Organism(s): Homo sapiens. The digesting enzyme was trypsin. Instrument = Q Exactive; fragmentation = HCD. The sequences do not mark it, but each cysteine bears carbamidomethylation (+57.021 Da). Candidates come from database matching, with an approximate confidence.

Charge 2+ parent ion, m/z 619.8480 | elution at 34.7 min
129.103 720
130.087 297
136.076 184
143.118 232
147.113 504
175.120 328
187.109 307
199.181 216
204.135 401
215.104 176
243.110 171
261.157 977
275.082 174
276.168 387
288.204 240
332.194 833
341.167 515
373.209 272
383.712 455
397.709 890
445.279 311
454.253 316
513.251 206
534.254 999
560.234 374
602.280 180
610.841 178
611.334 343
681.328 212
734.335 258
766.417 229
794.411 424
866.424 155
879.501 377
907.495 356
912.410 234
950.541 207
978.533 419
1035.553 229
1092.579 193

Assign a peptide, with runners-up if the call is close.
RMGHAGAIIAGGK
Match probability: 0.99

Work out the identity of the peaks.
{"y1": 147.113, "y2": 204.135, "y3": 261.157, "y4": 332.194, "y5": 445.279, "b7": 681.328, "b7++": 341.167, "b8": 794.411, "b8++": 397.709, "b9": 907.495, "b9++": 454.253, "b10": 978.533, "b11": 1035.553, "b12": 1092.579, "y1-H2O": 129.103, "y1-NH3": 130.087, "y2-NH3": 187.109, "a8": 766.417, "a9": 879.501, "a10": 950.541, "prec-H2O++": 610.841, "prec-NH3++": 611.334}